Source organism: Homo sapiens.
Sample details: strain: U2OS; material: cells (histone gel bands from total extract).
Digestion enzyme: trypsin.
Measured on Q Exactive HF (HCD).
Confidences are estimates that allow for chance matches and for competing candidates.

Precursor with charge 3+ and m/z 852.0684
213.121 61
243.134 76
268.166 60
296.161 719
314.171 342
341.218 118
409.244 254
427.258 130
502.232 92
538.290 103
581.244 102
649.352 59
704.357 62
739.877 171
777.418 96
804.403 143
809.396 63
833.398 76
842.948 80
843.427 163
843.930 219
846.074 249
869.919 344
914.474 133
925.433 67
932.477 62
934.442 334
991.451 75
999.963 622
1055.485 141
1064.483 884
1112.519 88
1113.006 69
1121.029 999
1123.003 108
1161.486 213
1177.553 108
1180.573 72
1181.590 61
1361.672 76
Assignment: EK(prop)LEMEMEAARHEHQVMLMR
ID confidence: 0.90
Chemical formula: C106H176N32O33S4; Theoretical neutral mass: 2553.1960 Da; Precursor mass error: -5.0 ppm; Share of listed intensity explained: 78%; Source protein: Non-POU domain-containing octamer-binding protein (NONO, Q15233); Species: Homo sapiens; Residues the ladder does not order: E1-K2, A10-R11, H12-E13, V16-R20
Marked peaks: 1121.03 y18^2; 1064.48 y17^2; 296.16 b2-H2O; 999.96 y16^2; 869.92 y14^2; 314.17 b2; 934.44 y15^2; 409.24 b3-H2O; 846.07 precursor-H2O^3; 739.88 y12^2; 804.40 y13^2; 1055.49 y17-H2O^2; 914.47 y7; 427.26 b3; 538.29 b4-H2O; 777.42 y6; 1112.52 y18-NH3^2; 243.13 int LE; 991.45 y16-NH3^2; 1180.57 y9; 925.43 y15-H2O^2; 704.36 y11^2; 649.35 y5